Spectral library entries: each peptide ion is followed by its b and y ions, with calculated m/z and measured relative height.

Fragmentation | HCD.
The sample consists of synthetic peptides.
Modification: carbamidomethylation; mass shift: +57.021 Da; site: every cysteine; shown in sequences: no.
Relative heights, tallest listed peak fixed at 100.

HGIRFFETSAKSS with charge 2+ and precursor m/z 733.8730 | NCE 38
- 106.050/8 y1
- 193.082/23 y2
- 195.088/57 b2
- 308.172/33 b3
- 321.177/68 y3
- 379.708/31 b6(2+)
- 444.230/47 b7(2+)
- 464.273/32 b4
- 494.754/67 b8(2+)
- 538.270/55 b9(2+)
- 611.341/24 b5
- 637.836/18 b11(2+)
- 681.352/53 b12(2+)
- 887.452/77 b7
- 988.500/23 b8
- 1075.532/68 b9
- 1146.569/100 b10
- 1274.664/17 b11

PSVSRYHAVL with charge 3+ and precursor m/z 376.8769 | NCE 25
- 132.102/16 y1
- 185.092/2 b2
- 231.170/5 y2
- 414.212/68 b7(2+)
- 449.730/100 b8(2+)
- 472.769/2 y8(2+)
- 499.264/11 b9(2+)
- 516.285/10 y9(2+)
- 690.357/2 b6
- 827.416/3 b7
- 898.453/2 b8

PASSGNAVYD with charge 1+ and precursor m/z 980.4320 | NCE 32
- 169.097/11 b2
- 256.129/28 b3
- 343.161/13 b4
- 514.226/38 b6
- 585.263/100 b7
- 684.331/69 b8
- 847.394/10 b9

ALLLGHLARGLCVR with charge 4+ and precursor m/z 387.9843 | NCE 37
- 175.119/39 y1
- 185.128/15 b2
- 274.187/4 y2
- 361.206/23 y9(3+)
- 380.214/11 y10(3+)
- 380.716/3 y6(2+)
- 416.235/21 y7(2+)
- 434.218/8 y3
- 472.777/61 y8(2+)
- 541.306/18 y9(2+)
- 547.302/4 y4
- 569.817/100 y10(2+)
- 604.324/25 y5
- 626.359/56 y11(2+)
- 682.901/5 y12(2+)

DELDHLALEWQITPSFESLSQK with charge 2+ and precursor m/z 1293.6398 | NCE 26
- 362.203/33 y3
- 610.247/50 b5
- 723.331/67 b6
- 794.368/83 b7
- 907.452/83 b8
- 1022.515/100 y9
- 1036.495/83 b9
- 1057.549/67 y18(2+)
- 1123.563/83 y10
- 1222.574/17 b10
- 1236.647/33 y11
- 1350.632/17 b11
- 1364.706/17 y12
- 1463.717/67 b12
- 1550.785/50 y13
- 1564.764/50 b13
- 1679.828/17 y14
- 1863.949/17 y16

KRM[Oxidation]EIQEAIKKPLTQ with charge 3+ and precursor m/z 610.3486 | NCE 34
- 147.076/100 y1
- 248.124/62 y2
- 281.144/5 b4(2+)
- 285.203/3 b2
- 337.686/8 b5(2+)
- 357.729/3 y6(2+)
- 361.208/7 y3
- 401.716/8 b6(2+)
- 414.271/7 y7(2+)
- 449.790/13 y8(2+)
- 458.261/52 y4
- 466.237/18 b7(2+)
- 501.755/34 b8(2+)
- 558.298/16 b9(2+)
- 561.281/13 b4
- 578.340/3 y10(2+)
- 586.356/28 y5
- 622.345/5 b10(2+)
- 674.365/15 b5
- 686.392/11 b11(2+)
- 714.451/36 y6
- 791.461/7 b13(2+)
- 827.535/18 y7
- 841.985/8 b14(2+)
- 898.572/11 y8
- 931.467/7 b7
- 1002.504/8 b8
- 1027.615/10 y9
- 1115.588/10 b9

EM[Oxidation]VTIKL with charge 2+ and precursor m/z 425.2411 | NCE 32
- 132.102/26 y1
- 260.197/100 y2
- 277.085/19 b2
- 360.720/2 y6(2+)
- 373.281/17 y3
- 376.154/5 b3
- 474.329/32 y4
- 477.201/3 b4
- 573.397/34 y5
- 718.380/1 b6
- 720.432/2 y6

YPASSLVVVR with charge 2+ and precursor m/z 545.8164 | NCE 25
- 175.119/3 y1
- 261.123/16 b2
- 274.187/2 y2
- 332.160/8 b3
- 373.256/4 y3
- 419.193/4 b4
- 464.285/100 y9(2+)
- 472.324/7 y4
- 506.225/1 b5
- 585.408/5 y5
- 619.309/1 b6
- 672.440/10 y6
- 718.377/1 b7
- 759.472/18 y7
- 830.509/31 y8
- 927.562/7 y9

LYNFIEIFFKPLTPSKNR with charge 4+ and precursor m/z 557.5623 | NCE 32
- 175.119/5 y1
- 201.119/3 y5(3+)
- 277.155/44 b2
- 289.162/5 y2
- 301.174/46 y5(2+)
- 351.698/8 y6(2+)
- 391.198/22 b3
- 417.257/5 y3
- 445.591/5 y11(3+)
- 456.767/41 y8(2+)
- 483.286/8 y12(3+)
- 504.289/8 y4
- 520.814/27 y9(2+)
- 526.300/8 y13(3+)
- 538.266/10 b4
- 563.994/12 y14(3+)
- 594.348/25 y10(2+)
- 601.342/64 y5
- 613.017/8 y15(3+)
- 651.031/8 y16(3+)
- 667.883/58 y11(2+)
- 702.389/14 y6
- 705.386/3 y17(3+)
- 724.425/53 y12(2+)
- 788.946/100 y13(2+)
- 815.473/3 y7
- 845.488/68 y14(2+)
- 912.526/90 y8
- 919.022/19 y15(2+)
- 976.044/3 y16(2+)
- 1040.621/8 y9
- 1187.690/5 y10
- 1334.758/2 y11